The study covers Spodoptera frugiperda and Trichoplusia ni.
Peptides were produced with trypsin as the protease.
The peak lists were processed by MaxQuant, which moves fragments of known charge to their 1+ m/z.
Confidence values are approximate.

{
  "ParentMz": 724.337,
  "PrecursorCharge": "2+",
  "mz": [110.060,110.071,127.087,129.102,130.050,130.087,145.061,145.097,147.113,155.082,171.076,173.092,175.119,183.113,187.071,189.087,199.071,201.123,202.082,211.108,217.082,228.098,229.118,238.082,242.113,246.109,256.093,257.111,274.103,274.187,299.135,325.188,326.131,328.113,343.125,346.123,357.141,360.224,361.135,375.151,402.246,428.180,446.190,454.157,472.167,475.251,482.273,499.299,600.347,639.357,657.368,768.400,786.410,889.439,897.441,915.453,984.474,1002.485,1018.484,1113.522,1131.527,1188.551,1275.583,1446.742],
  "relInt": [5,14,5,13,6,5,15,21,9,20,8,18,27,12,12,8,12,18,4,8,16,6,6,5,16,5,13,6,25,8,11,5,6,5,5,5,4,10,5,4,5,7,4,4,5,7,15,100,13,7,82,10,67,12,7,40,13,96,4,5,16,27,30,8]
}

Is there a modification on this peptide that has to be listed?
No, none.

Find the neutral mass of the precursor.
The value is 1446.659 Da, the product of (m/z − 1.00728) and 2.

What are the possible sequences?
ATSGESEEGTPGAVR (firm, 99%)

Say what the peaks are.
m/z 145.061: internal SG
m/z 145.097: a2
m/z 155.082: b2-H2O
m/z 171.076: internal TS-H2O
m/z 173.092: b2
m/z 175.119: y1
m/z 187.071: internal GE
m/z 189.087: internal TS
m/z 199.071: internal ES-H2O
m/z 217.082: internal ES
m/z 228.098: internal TSG-H2O
m/z 242.113: b3-H2O
m/z 246.109: internal TSG
m/z 256.093: internal SGE-H2O
m/z 274.103: internal SGE
m/z 274.187: y2
m/z 299.135: b4-H2O
m/z 325.188: internal PGAV
m/z 328.113: internal ESE-H2O
m/z 346.123: internal ESE
m/z 361.135: internal SGES
m/z 375.151: internal TSGE
m/z 402.246: y4
m/z 428.180: b5-H2O
m/z 446.190: b5
m/z 482.273: y5-NH3
m/z 499.299: y5
m/z 600.347: y6
m/z 639.357: y7-H2O
m/z 657.368: y7
m/z 768.400: y8-H2O
m/z 786.410: y8
m/z 897.441: y9-H2O
m/z 915.453: y9
m/z 984.474: y10-H2O
m/z 1002.485: y10
m/z 1113.522: y11-H2O
m/z 1131.527: y11
m/z 1188.551: y12
m/z 1275.583: y13

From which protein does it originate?
Regulator of chromosome condensation isoform X1 (LOC118276655, A0A9R0DF94, Spodoptera frugiperda), residues 112 to 126 (shared; other genes: 1).

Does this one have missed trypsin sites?
Zero missed sites.

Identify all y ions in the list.
y1, y2, y4, y5, y6, y7, y8, y9, y10, y11, y12 and y13.

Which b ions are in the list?
b2 and b5.